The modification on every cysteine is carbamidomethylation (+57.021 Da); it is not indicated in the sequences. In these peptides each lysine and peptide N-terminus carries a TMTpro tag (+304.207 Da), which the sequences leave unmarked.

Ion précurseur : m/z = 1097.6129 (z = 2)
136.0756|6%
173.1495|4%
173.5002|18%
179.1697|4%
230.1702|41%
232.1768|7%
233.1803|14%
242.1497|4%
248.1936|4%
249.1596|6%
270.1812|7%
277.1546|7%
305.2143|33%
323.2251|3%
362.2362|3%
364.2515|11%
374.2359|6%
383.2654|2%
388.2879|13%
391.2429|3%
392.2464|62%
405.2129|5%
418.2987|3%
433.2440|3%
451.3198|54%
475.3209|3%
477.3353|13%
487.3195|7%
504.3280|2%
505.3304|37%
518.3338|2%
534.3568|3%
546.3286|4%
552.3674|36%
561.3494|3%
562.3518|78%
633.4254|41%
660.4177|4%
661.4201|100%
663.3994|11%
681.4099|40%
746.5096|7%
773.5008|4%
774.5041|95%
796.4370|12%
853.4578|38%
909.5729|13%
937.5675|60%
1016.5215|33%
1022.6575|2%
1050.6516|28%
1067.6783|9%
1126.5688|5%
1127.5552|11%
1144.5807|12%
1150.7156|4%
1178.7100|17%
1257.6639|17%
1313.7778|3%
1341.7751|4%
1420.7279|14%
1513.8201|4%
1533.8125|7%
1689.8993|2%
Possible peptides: {"SLGVLYLQYGDETK": "very high"}
Modifications: only the fixed ones
Formula: C88[13C]14H162N18[15N]4O30
Share of listed intensity explained: 86%
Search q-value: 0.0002
Observed mass: 2193.211 Da
Order taken from the database: none
Peak annotations: 451.3198: y1+ | 552.3674: y2+ | 681.4099: y3+ | 796.4370: y4+ | 853.4578: y5+ | 1016.5215: y6+ | 1144.5807: y7+ | 1257.6639: y8+ | 1420.7279: y9+ | 1533.8125: y10+ | 1689.8993: y12+ | 392.2464: b1+ | 505.3304: b2+ | 562.3518: b3+ | 661.4201: b4+ | 774.5041: b5+ | 937.5675: b6+ | 1050.6516: b7+ | 1178.7100: b8+ | 1341.7751: b9+ | 1513.8201: b11+ | 663.3994: y3-H2O+ | 1126.5688: y7-H2O+ | 1127.5552: y7-NH3+ | 487.3195: b2-H2O+ | 364.2515: a1+ | 477.3353: a2+ | 534.3568: a3+ | 633.4254: a4+ | 746.5096: a5+ | 909.5729: a6+ | 1022.6575: a7+ | 1150.7156: a8+ | 1313.7778: a9+ | 242.1497: int(LQ) | 249.1596: int(LY-CO) | 270.1812: int(LGV) | 277.1546: int(LY) | 383.2654: int(LGVL) | 405.2129: int(YLQ) | 433.2440: int(GVLY) | 136.0756: imm(Y) | 305.2143: cleaved tag

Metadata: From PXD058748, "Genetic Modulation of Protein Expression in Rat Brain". Species sampled: Rattus norvegicus. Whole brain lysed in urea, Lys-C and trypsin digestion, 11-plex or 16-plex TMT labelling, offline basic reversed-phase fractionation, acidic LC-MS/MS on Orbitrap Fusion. The sample: material: whole brain. The protease used was trypsin. These are HCD spectra acquired on Orbitrap Fusion.